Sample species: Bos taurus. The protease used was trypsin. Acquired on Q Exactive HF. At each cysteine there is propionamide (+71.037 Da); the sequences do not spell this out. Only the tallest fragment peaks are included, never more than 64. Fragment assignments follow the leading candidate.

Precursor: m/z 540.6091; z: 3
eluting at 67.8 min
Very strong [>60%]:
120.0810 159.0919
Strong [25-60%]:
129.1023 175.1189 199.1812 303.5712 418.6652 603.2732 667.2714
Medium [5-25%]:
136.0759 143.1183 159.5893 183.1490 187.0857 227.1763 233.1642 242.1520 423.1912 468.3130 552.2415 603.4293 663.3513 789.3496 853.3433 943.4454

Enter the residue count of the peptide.
Residues: 13.

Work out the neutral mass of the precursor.
A neutral mass of 1618.805 Da follows from (m/z − 1.00728) × 3.

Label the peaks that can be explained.
159.0919 -> imm(W), 175.1189 -> y1, 199.1812 -> a2, 227.1763 -> b2, 418.6652 -> y6-NH3 2+, 468.3130 -> b4, 552.2415 -> y4, 603.2732 -> y5-CH4SO, 667.2714 -> y5, 789.3496 -> y6-CH4SO, 853.3433 -> y6

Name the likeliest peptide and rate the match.
LLIQEAVWDETM(+15.99)R, near certain, 99%

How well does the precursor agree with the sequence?
Calculation gives m/z 540.6081, hence an error of +1.8 ppm.